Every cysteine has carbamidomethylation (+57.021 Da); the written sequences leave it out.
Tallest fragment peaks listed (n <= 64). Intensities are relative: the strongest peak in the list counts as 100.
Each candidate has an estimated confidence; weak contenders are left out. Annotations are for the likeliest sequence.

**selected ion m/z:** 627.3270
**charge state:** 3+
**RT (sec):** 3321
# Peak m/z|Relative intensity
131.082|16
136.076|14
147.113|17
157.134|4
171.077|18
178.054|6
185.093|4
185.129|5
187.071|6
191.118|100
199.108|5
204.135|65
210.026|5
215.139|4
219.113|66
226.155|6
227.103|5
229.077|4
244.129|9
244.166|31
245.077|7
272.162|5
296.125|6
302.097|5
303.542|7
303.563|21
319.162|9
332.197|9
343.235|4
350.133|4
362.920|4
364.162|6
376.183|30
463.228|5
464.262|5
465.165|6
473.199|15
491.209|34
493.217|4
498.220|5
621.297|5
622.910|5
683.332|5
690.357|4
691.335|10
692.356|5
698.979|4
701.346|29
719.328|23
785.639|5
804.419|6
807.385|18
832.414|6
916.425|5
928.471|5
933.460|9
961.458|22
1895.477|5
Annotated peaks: 147.11 [y1], 204.14 [y2], 319.16 [y3], 376.18 [y4], 491.21 [y5], 701.35 [y7], 928.47 [y9], 219.11 [b2], 332.20 [b3], 191.12 [a2], 157.13 [LA-CO internal], 185.09 [SP internal], 185.13 [LA internal], 199.11 [PE-CO internal], 227.10 [PE internal], 272.16 [LAS internal], 364.16 [PEH internal], 463.23 [PEHV internal], 464.26 [HVNL internal], 498.22 [PIN(+0.98)GN(+0.98) internal], 690.36 [PEHVNL internal]
Proposed peptides:
#1 AFLASPEHVNLPIN(+0.98)GN(+0.98)GK (0.99)
Elemental formula: C84H130N22O27
Calculated monoisotopic mass: 1878.9476 Da
Precursor error: +6.2 ppm
From protein: Glutathione S-transferase (LOC100053249, F6VSN2)
Protein positions: 202-219
Taxon: Equus caballus
Neutral mass: 1878.959 Da
Stretches of unproven order: A1-F2, A4-V9, N10-L11, P12-I13

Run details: The sample is from Equus caballus. Sample conditions: material: dentin. Digested with trypsin. Spectra from Q Exactive HF.